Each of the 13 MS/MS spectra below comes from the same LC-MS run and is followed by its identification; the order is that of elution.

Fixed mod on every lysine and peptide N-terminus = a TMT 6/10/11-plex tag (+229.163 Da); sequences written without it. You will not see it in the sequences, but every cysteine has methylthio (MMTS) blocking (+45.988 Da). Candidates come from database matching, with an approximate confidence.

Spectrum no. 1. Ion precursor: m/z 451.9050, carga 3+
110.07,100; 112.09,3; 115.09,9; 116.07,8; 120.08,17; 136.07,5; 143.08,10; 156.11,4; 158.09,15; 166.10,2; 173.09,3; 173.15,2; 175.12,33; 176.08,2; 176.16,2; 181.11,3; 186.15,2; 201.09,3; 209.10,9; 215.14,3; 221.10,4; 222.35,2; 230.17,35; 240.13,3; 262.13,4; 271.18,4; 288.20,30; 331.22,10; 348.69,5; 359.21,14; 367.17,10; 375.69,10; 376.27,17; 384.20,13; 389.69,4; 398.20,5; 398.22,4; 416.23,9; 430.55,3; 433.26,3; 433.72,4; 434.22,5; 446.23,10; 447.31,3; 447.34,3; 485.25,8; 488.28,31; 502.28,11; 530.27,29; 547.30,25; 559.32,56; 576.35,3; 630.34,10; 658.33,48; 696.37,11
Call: EGNQHAAELR
Confidence: almost certain
Neutral mass: 1352.693 Da
Annotation: 110.07 imm. H, 112.09 imm. R-NH3, 115.09 int AA-CO, 143.08 int AA, 158.09 y1-NH3, 173.09 int AE-CO, 175.12 y1, 181.11 int HA-CO, 201.09 int AE, 209.10 int HA, 230.17 tag ion, 271.18 y2-NH3, 288.20 y2, 331.22 a1, 348.69 y6^2, 359.21 b1, 389.69 b5-NH3^2, 398.20 b5^2, 398.22 b2-H2O, 416.23 b2, 433.72 b6^2, 446.23 precursor-NH3^3, 488.28 y4, 502.28 a3, 530.27 b3, 559.32 y5, 630.34 a4, 658.33 b4, 696.37 y6

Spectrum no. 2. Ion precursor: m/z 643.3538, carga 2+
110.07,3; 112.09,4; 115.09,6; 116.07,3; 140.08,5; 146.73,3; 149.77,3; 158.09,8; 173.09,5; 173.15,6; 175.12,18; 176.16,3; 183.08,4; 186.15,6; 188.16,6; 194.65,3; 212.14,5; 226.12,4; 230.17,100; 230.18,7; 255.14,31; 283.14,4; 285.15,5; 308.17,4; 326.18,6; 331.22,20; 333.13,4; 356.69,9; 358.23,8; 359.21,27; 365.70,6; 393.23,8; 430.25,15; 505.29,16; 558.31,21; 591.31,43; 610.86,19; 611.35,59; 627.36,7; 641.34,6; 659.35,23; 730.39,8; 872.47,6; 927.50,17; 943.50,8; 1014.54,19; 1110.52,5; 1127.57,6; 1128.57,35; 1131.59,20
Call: EAQTAAAAAPR
Confidence: almost certain
Neutral mass: 1284.693 Da
Annotation: 112.09 imm. R-NH3, 158.09 y1-NH3, 175.12 y1, 230.17 tag ion, 255.14 y2-NH3, 285.15 int AAAA, 326.18 y3-NH3, 331.22 a1, 359.21 b1, 430.25 b2, 558.31 b3, 627.36 y7, 641.34 b4-H2O, 659.35 b4, 730.39 b5, 872.47 b7, 927.50 y10, 943.50 b8, 1014.54 b9

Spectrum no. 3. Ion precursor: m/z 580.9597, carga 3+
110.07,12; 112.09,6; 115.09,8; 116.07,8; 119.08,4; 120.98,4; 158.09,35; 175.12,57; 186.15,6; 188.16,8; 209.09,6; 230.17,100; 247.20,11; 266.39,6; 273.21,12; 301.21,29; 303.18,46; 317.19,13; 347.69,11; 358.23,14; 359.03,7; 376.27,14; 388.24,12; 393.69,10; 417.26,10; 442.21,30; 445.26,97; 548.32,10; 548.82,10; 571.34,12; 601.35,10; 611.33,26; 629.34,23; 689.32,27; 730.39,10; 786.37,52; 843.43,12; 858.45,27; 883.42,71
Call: ASGPSTQPPPSSDGAR
Confidence: almost certain
Neutral mass: 1739.857 Da
Annotation: 112.09 imm. R-NH3, 158.09 y1-NH3, 175.12 y1, 230.17 tag ion, 273.21 a1, 301.21 b1, 303.18 y3, 388.24 b2, 393.69 y8^2, 417.26 a3, 442.21 y9^2, 445.26 b3, 601.35 a5, 611.33 b5-H2O, 629.34 b5, 689.32 y7, 730.39 b6, 786.37 y8, 858.45 b7, 883.42 y9

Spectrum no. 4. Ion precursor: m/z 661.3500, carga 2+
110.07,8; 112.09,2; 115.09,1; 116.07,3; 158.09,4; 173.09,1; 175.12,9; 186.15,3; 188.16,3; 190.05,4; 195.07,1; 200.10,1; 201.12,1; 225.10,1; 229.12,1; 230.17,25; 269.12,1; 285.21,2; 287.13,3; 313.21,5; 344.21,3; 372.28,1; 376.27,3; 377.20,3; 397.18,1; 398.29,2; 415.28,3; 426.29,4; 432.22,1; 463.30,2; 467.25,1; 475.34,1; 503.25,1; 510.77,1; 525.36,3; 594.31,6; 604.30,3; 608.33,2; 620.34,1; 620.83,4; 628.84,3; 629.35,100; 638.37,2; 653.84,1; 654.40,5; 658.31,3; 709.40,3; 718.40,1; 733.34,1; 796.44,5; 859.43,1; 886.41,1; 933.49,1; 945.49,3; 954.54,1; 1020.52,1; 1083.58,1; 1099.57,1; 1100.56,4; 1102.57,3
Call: M(+15.99)LVETAQER
Confidence: highly likely
Neutral mass: 1320.685 Da
Annotation: 112.09 imm. R-NH3, 158.09 y1-NH3, 175.12 y1, 230.17 tag ion, 287.13 y2-NH3, 377.20 b1, 426.29 b2-CH4SO, 432.22 y3, 503.25 y4, 525.36 b3-CH4SO, 604.30 y5, 629.35 precursor-CH4SO^2, 654.40 b4-CH4SO, 718.40 b4, 733.34 y6, 945.49 y8, 954.54 b7-CH4SO, 1083.58 b8-CH4SO

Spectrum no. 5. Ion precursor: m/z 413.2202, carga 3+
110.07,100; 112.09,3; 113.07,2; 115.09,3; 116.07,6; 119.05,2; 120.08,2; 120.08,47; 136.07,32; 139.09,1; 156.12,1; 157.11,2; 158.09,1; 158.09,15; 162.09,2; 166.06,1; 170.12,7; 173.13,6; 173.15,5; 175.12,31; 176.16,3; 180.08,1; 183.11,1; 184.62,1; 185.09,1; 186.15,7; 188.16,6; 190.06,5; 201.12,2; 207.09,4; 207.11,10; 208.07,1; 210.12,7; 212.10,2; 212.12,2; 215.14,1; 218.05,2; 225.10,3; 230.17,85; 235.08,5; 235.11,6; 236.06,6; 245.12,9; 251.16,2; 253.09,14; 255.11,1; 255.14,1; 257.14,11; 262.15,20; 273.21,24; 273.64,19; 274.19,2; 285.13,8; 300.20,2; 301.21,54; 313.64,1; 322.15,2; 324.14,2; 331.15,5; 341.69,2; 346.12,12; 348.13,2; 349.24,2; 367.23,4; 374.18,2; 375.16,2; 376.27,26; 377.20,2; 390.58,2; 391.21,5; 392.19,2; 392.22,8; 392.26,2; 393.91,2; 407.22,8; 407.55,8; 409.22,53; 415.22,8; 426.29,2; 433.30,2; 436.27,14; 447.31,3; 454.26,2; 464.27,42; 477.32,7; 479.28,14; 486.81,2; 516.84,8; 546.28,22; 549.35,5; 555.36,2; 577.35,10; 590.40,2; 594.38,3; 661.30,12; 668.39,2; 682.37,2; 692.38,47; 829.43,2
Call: AYLDHFSR
Confidence: almost certain
Neutral mass: 1236.639 Da
Annotation: 110.07 imm. H, 112.09 imm. R-NH3, 120.08 imm. F, 136.07 imm. Y, 157.11 y1-H2O, 158.09 y1-NH3, 175.12 y1, 207.11 int FS-CO, 225.10 int DH-CO, 230.17 tag ion, 235.11 int FS, 245.12 y2-NH3, 253.09 int DH, 257.14 int HF-CO, 262.15 y2, 273.21 a1, 273.64 y4^2, 285.13 int HF, 301.21 b1, 322.15 y5-H2O^2, 331.15 y5^2, 391.21 y3-H2O, 392.19 y3-NH3, 407.22 precursor-H2O^3, 407.55 precursor-H2O^3 isotope, 409.22 y3, 415.22 b5^2, 436.27 a2, 464.27 b2, 546.28 y4, 549.35 a3, 577.35 b3, 661.30 y5, 692.38 b4, 829.43 b5

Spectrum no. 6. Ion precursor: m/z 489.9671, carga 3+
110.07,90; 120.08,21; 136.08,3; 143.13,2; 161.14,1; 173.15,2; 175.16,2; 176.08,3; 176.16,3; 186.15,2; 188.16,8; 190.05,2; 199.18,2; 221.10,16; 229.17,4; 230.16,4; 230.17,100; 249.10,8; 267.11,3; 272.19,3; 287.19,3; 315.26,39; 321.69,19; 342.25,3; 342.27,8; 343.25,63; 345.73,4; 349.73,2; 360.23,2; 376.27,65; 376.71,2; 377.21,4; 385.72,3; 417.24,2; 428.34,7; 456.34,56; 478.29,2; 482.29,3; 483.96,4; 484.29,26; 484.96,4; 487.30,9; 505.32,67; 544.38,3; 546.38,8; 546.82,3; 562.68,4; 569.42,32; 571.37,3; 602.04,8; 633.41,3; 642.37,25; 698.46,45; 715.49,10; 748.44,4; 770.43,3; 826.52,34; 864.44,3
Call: ILLEQHEK
Confidence: almost certain
Protein match: Coiled-coil and C2 domain-containing protein 1B (Cc2d1b, Q5FVK6); Residues: 618-625; Neutral mass: 1466.879 Da
Annotation: 110.07 imm. H, 230.17 tag ion, 249.10 int HE-H2O, 267.11 int HE, 315.26 a1, 321.69 y3^2, 343.25 b1, 376.27 y1, 376.71 y4-H2O^2, 377.21 y4-NH3^2, 385.72 y4^2, 428.34 a2, 456.34 b2, 482.29 b6^2, 483.96 precursor-H2O^3, 484.29 precursor-NH3^3, 487.30 y2-H2O, 505.32 y2, 546.82 b7^2, 569.42 b3, 642.37 y3, 698.46 b4, 770.43 y4, 826.52 b5

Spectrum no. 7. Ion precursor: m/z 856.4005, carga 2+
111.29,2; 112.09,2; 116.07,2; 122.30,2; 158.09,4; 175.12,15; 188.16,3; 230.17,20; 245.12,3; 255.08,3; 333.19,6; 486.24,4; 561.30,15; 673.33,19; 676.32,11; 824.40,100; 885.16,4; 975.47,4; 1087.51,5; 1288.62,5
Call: M(+15.99)SGTDLADDVEASR
Confidence: highly likely
Protein match: Regulator of G-protein signaling 3 (Rgs3, P49797); Residues: 776-789; Neutral mass: 1710.786 Da
Annotation: 112.09 imm. R-NH3, 158.09 y1-NH3, 175.12 y1, 230.17 tag ion, 245.12 y2-NH3, 333.19 y3, 561.30 y5, 673.33 b5-CH4SO, 676.32 y6, 824.40 precursor-CH4SO^2, 975.47 y9, 1087.51 b9-CH4SO

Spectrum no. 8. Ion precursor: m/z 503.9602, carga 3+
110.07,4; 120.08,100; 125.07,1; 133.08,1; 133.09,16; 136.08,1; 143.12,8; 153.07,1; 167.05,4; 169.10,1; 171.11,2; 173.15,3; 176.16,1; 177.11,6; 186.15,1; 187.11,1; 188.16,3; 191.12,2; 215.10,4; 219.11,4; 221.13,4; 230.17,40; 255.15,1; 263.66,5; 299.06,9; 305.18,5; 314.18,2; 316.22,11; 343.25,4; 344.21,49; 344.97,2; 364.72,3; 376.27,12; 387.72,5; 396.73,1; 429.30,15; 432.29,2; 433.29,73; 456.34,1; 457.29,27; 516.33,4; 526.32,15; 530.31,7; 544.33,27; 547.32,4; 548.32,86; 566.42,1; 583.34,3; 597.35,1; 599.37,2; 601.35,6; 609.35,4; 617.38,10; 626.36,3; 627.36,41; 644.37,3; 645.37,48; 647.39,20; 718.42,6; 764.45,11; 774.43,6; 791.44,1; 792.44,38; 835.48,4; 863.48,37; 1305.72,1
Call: NLSTFAVDGK
Confidence: almost certain
Neutral mass: 1508.859 Da
Annotation: 120.08 imm. F, 143.12 int AV-CO, 171.11 int AV, 187.11 int VD-CO, 191.12 int FA-CO, 215.10 int VD, 219.11 int FA, 230.17 tag ion, 316.22 a1, 344.21 b1, 376.27 y1, 429.30 a2, 433.29 y2, 457.29 b2, 516.33 a3, 526.32 b3-H2O, 530.31 y3-H2O, 544.33 b3, 548.32 y3, 617.38 a4, 627.36 b4-H2O, 645.37 b4, 647.39 y4, 718.42 y5, 764.45 a5, 774.43 b5-H2O, 792.44 b5, 835.48 a6, 863.48 b6

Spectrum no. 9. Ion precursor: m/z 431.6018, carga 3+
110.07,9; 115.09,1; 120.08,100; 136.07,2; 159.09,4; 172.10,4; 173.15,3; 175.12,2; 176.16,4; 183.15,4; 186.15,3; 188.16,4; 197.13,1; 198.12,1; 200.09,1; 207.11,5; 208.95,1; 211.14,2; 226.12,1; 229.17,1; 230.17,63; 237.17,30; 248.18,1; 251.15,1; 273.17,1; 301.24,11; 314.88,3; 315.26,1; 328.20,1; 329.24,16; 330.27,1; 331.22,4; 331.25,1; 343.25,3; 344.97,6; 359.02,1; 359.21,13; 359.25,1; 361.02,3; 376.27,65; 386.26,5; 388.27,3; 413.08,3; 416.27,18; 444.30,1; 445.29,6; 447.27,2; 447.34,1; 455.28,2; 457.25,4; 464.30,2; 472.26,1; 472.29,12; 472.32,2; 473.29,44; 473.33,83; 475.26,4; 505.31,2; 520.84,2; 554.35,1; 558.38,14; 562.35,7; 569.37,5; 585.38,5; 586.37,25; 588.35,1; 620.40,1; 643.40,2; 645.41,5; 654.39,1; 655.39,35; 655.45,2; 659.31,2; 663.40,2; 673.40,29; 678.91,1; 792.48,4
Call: VSGISFPK
Confidence: almost certain
Neutral mass: 1291.784 Da
Annotation: 120.08 imm. F, 230.17 tag ion, 237.17 y2^2, 301.24 a1, 329.24 b1, 359.25 y1-NH3, 376.27 y1, 388.27 a2, 416.27 b2, 445.29 a3, 455.28 b3-H2O, 473.29 b3, 473.33 y2, 558.38 a4, 586.37 b4, 620.40 y3, 645.41 a5, 655.39 b5-H2O, 673.40 b5

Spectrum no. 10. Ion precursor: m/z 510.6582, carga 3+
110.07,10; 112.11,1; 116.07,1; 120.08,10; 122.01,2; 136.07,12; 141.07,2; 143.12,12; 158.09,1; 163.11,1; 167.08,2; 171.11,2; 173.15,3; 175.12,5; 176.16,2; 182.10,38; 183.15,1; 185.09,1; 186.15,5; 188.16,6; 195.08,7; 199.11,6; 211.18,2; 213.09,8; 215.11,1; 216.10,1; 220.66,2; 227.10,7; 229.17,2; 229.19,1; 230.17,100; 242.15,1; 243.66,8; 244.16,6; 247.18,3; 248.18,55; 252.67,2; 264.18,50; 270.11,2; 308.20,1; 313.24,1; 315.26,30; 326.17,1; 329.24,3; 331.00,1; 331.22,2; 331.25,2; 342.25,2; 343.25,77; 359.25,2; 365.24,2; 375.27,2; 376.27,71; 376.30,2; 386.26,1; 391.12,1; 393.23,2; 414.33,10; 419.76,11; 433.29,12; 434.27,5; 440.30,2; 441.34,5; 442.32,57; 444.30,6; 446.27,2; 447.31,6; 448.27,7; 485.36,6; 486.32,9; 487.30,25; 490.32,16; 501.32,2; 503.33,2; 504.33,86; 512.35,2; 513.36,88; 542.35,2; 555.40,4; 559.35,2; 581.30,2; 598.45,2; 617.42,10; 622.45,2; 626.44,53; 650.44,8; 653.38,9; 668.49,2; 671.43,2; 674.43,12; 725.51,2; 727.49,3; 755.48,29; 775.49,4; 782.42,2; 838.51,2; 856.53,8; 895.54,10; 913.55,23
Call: LVALETGIQK
Confidence: almost certain
Neutral mass: 1528.953 Da
Annotation: 143.12 int VA-CO, 171.11 int VA, 230.17 tag ion, 242.15 int IQ, 244.16 y2-NH3^2, 252.67 y2^2, 315.26 a1, 343.25 b1, 359.25 y1-NH3, 376.27 y1, 414.33 a2, 442.32 b2, 485.36 a3, 486.32 y2-H2O, 487.30 y2-NH3, 504.33 y2, 513.36 b3, 598.45 a4, 617.42 y3, 626.44 b4, 674.43 y4, 727.49 a5, 755.48 b5, 775.49 y5, 838.51 b6-H2O, 856.53 b6, 895.54 b7-H2O, 913.55 b7

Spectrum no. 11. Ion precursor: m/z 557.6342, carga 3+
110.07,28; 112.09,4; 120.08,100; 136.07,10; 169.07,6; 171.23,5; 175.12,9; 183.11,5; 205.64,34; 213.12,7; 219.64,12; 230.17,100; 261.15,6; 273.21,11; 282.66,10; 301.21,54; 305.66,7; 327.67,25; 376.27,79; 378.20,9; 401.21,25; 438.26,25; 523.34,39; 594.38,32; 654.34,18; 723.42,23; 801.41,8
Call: AHTDFFEAFK
Confidence: almost certain
Neutral mass: 1669.881 Da
Annotation: 110.07 imm. H, 120.08 imm. F, 219.64 b2^2, 230.17 tag ion, 261.15 b3-H2O^2, 273.21 a1, 301.21 b1, 327.67 b4^2, 376.27 y1, 401.21 b5^2, 438.26 b2, 523.34 y2, 594.38 y3, 654.34 b4, 723.42 y4, 801.41 b5

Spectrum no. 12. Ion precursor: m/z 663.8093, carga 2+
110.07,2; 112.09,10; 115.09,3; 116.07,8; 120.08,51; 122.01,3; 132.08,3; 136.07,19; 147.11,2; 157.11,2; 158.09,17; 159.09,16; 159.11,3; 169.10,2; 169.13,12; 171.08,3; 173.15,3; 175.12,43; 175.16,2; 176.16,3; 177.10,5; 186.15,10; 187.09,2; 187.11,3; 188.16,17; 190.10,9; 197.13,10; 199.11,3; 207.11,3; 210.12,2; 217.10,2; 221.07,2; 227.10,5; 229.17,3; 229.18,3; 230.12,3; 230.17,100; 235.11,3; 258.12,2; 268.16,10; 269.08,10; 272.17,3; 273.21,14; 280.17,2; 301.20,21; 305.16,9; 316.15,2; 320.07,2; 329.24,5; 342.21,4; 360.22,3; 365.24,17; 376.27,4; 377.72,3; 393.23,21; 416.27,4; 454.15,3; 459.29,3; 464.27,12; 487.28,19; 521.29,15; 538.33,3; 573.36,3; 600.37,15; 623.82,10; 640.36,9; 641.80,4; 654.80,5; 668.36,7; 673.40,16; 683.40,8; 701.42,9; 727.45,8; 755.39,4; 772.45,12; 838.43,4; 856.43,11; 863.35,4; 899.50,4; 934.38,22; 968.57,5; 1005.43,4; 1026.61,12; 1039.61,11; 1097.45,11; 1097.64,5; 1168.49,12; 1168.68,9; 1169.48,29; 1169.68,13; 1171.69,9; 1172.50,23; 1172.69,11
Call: YAGFSTCFR
Confidence: almost certain
Protein match: Serine--tRNA ligase, cytoplasmic (Sars1, Q6P799); Residues: 294-302; Neutral mass: 1325.604 Da
Annotation: 112.09 imm. R-NH3, 120.08 imm. F, 136.07 imm. Y, 157.11 y1-H2O, 158.09 y1-NH3, 175.12 y1, 230.17 tag ion, 305.16 y2-NH3, 365.24 a1, 393.23 b1, 454.15 y3-NH3, 464.27 b2, 521.29 b3, 640.36 a4, 654.80 precursor-H2O^2, 668.36 b4, 755.39 b5, 838.43 b6-H2O, 856.43 b6, 863.35 y7, 934.38 y8, 1005.43 b7

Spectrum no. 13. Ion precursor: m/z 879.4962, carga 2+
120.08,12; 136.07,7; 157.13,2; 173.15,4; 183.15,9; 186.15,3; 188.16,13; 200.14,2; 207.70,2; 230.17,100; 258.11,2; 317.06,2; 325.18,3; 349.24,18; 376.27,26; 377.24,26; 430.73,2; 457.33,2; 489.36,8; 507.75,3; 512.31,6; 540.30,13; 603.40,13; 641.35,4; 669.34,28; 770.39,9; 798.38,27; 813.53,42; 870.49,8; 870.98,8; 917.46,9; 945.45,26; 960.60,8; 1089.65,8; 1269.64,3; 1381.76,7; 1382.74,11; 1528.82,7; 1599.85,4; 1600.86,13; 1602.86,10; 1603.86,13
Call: FYEEFPINLK
Confidence: almost certain
Protein match: N-acetylgalactosamine-6-sulfatase (Galns, Q32KJ6); Residues: 191-200; Neutral mass: 1756.978 Da
Annotation: 120.08 imm. F, 136.07 imm. Y, 230.17 tag ion, 325.18 int PIN, 349.24 a1, 376.27 y1, 377.24 b1, 489.36 y2, 512.31 a2, 540.30 b2, 603.40 y3, 641.35 a3, 669.34 b3, 770.39 a4, 798.38 b4, 813.53 y5, 870.49 precursor-H2O^2, 870.98 precursor-NH3^2, 917.46 a5, 945.45 b5, 960.60 y6, 1089.65 y7, 1269.64 b8, 1381.76 y9

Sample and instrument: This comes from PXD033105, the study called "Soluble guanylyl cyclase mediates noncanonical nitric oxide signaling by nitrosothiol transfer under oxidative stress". The study's record names Mus musculus and Rattus norvegicus. The study asks how soluble guanylyl cyclase (GC1) alpha subunit transfers nitrosothiols to other proteins (transnitrosation) under oxidative stress, including to oxidized thioredoxin 1 and RhoA. Cysteine S-nitrosation targets were identified by TMT-labelled quantitative proteomics with biotin-switch enrichment of modified peptides. Peptides were produced with trypsin as the protease. For these measurements the instrument was Q Exactive HF.